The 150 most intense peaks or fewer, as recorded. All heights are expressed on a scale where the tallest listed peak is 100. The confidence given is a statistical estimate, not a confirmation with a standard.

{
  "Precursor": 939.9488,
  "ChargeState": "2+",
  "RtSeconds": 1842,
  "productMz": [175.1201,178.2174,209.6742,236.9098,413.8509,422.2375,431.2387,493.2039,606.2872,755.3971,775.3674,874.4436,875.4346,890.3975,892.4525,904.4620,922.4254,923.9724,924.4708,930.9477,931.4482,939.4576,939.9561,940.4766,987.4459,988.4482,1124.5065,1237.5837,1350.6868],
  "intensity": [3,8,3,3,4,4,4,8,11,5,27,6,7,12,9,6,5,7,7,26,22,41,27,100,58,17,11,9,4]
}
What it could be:
  EPNSTILHPN(deam)GGTEQGAR: 99%
Mods: deamidation on N10; Formula: C77H123N25O30; Theoretical neutral mass: 1877.8868 Da; Error: -2.0 ppm; Backbone bonds with an ion: 9 of 17; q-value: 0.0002
Labelled peaks:
175.1201 y1
431.2387 y4
755.3971 b7
775.3674 y8
874.4436 b8-H2O
875.4346 y17²⁺
890.3975 y9
892.4525 b8
930.9477 parent-H2O²⁺
931.4482 parent-H2O²⁺ iso1
939.9561 parent²⁺
987.4459 y10
988.4482 y10 iso1
1124.5065 y11
1237.5837 y12
1350.6868 y13

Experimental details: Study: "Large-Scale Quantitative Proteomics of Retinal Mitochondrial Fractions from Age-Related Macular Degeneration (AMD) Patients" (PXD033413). Taxon: Homo sapiens. The sample: material: retinal pigment epithelium, organelle-enriched fraction; clinical group: no AMD (Minnesota Grading System stage 1). Cleaved with trypsin. Instrument | Orbitrap Fusion Lumos.